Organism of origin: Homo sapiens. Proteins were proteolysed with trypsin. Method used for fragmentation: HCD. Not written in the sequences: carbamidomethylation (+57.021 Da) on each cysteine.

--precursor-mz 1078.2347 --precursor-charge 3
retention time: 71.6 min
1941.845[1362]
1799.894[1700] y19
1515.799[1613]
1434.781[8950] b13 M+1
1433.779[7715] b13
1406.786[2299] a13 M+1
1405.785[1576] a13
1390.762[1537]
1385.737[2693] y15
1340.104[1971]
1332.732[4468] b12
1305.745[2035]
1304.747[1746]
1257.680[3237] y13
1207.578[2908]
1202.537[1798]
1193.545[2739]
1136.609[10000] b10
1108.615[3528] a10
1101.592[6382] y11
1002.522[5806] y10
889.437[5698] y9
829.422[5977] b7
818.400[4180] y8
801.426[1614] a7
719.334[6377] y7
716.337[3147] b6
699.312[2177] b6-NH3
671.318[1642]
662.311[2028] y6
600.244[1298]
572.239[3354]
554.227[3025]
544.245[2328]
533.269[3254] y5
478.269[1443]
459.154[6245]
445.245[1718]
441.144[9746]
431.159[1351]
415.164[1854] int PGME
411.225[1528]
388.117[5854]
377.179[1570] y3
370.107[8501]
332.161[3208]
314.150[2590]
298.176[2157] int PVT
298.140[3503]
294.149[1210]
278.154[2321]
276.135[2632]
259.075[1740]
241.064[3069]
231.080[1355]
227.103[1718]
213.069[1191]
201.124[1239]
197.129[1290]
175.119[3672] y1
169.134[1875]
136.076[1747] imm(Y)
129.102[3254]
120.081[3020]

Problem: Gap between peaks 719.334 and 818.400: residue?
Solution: Observed 99.066, residue mass 99.068, matched to valine (V).

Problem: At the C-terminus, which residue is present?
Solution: R = arginine.

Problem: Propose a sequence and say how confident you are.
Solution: (pyro)-QGLYDRLPPLPVTPGMEGAGVVIAVGEGVSDR
Assignment confidence: 99%